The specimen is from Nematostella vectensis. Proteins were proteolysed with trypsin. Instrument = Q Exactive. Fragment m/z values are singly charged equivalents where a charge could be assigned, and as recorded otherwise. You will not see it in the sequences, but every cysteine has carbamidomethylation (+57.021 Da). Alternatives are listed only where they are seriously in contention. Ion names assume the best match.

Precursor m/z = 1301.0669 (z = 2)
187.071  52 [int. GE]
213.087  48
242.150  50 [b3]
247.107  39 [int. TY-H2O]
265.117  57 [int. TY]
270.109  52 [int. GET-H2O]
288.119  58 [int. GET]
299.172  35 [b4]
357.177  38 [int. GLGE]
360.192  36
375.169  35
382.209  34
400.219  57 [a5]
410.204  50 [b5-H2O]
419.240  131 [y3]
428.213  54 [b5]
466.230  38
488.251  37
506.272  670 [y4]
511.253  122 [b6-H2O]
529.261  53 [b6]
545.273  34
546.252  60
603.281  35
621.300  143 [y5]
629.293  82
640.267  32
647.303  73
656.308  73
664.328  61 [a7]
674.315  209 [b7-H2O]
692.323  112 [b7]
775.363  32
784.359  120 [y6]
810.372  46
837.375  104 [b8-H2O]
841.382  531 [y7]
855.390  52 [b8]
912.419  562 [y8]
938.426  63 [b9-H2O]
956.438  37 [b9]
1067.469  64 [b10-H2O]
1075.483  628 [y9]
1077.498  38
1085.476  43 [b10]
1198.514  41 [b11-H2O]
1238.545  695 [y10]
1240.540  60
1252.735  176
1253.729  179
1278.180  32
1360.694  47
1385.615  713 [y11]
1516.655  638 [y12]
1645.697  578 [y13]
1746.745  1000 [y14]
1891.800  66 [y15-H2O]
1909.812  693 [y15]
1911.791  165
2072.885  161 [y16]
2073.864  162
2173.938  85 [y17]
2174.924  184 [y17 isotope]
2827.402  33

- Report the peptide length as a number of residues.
  22 residues in total.

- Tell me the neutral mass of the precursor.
  It comes to 2600.119 Da, via (m/z − 1.00728) × 2.

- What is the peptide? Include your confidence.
  #1 AGLGETYYTEMFYYAGYDSPFR [99%]